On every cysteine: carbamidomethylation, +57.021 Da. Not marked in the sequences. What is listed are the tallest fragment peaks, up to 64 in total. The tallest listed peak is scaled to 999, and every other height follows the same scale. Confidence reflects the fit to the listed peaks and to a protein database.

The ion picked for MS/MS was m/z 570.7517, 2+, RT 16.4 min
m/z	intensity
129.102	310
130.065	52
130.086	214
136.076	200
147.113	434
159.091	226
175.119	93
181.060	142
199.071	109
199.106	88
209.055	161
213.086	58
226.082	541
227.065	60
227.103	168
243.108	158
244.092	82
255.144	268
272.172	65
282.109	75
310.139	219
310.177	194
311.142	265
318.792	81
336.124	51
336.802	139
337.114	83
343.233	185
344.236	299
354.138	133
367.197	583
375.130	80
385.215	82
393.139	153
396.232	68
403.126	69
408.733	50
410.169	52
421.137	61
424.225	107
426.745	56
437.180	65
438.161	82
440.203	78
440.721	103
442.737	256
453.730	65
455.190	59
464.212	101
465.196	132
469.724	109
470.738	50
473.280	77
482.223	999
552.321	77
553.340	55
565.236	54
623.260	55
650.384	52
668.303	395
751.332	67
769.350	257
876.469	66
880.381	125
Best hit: ENQTWN[+0.9840]GYK 0.99
PTMs: deamidation on N6
Share of listed intensity explained: 54%
Cleavages seen: 7 of 8
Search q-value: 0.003
Neutral mass: 1139.489 Da
Peak annotations: y1-18 at 129.102 | y1-17 at 130.086 | immonium Y at 136.076 | y1 at 147.113 | immonium W at 159.091 | b2-18 at 226.082 | b2-17 at 227.065 | internal NQ at 243.108 | b2 at 244.092 | y2 at 310.177 | b3-18 at 354.138 | y3 at 367.197 | y7-18^2+ at 440.203 | b4-18 at 455.190 | y4-18 at 464.212 | y4-17 at 465.196 | y4 at 482.223 | y5 at 668.303 | y6-18 at 751.332 | y6 at 769.350 | y7-17 at 880.381

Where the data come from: Proteolysis: trypsin. Tandem mass spectra were obtained on Q Exactive by means of HCD fragmentation.